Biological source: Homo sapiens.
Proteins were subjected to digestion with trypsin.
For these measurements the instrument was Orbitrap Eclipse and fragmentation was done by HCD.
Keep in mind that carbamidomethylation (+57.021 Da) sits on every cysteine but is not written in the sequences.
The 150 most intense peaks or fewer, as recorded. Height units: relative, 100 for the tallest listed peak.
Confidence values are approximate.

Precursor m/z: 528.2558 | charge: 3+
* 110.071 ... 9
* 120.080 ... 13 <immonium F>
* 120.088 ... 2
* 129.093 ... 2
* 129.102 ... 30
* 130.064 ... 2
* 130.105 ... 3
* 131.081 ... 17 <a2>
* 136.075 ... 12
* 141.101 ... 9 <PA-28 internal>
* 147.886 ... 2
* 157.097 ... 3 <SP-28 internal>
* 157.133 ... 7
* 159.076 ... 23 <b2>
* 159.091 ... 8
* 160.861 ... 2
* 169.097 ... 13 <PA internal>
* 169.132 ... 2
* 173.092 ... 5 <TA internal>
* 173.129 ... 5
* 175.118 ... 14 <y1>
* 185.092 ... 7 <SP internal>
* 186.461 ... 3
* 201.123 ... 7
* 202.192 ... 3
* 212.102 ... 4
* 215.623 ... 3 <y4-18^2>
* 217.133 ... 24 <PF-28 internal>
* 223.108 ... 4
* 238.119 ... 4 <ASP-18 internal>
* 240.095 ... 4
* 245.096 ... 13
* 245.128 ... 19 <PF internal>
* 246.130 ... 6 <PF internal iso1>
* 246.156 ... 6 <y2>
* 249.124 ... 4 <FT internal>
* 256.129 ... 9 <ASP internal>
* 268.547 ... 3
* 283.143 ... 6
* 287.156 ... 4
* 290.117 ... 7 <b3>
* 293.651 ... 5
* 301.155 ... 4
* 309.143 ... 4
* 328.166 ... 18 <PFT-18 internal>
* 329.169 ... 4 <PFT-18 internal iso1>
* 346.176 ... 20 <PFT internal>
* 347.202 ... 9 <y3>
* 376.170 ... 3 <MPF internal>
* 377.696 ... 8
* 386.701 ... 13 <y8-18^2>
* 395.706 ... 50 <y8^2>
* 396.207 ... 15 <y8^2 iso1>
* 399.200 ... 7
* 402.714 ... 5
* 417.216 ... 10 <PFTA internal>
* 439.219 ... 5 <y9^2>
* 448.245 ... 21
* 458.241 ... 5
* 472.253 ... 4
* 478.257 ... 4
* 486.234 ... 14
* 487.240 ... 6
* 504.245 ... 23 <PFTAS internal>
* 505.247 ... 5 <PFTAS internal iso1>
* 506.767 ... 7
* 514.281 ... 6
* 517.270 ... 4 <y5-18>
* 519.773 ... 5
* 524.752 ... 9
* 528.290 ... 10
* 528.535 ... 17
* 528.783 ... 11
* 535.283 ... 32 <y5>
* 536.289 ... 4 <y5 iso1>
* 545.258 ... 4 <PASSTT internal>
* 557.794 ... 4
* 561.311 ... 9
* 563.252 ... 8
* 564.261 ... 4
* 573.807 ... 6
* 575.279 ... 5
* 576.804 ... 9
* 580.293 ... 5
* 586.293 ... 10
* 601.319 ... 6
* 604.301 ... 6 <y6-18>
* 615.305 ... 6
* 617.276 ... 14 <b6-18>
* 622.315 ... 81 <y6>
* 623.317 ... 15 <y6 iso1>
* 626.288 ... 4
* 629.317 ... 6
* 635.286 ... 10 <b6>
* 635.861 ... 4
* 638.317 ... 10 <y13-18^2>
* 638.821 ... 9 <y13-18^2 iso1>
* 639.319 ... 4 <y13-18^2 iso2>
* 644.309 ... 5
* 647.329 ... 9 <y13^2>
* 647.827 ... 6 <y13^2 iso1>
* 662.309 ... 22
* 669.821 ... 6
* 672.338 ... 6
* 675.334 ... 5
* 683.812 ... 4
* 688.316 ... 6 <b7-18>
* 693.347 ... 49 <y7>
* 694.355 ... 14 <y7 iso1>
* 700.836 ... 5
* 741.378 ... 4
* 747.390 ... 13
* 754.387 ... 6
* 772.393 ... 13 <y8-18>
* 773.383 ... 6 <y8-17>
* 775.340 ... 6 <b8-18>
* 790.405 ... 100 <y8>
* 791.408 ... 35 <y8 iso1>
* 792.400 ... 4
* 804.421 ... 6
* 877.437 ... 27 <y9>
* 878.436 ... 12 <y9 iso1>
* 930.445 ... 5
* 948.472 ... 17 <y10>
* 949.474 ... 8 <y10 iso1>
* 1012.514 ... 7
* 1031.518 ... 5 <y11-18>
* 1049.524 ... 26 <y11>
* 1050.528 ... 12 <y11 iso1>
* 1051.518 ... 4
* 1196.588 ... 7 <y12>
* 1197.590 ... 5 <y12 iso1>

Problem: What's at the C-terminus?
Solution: R (arginine).

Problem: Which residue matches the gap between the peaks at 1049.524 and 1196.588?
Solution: Subtraction gives 147.064, which matches the residue mass of phenylalanine (F) (147.068).

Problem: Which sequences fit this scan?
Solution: SAMPFTASPASSTTAR
Estimated confidence: almost certain, 99%

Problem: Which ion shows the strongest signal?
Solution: That's y8 at m/z 790.405, in other words the last 8 residues (PASSTTAR), charge 1+.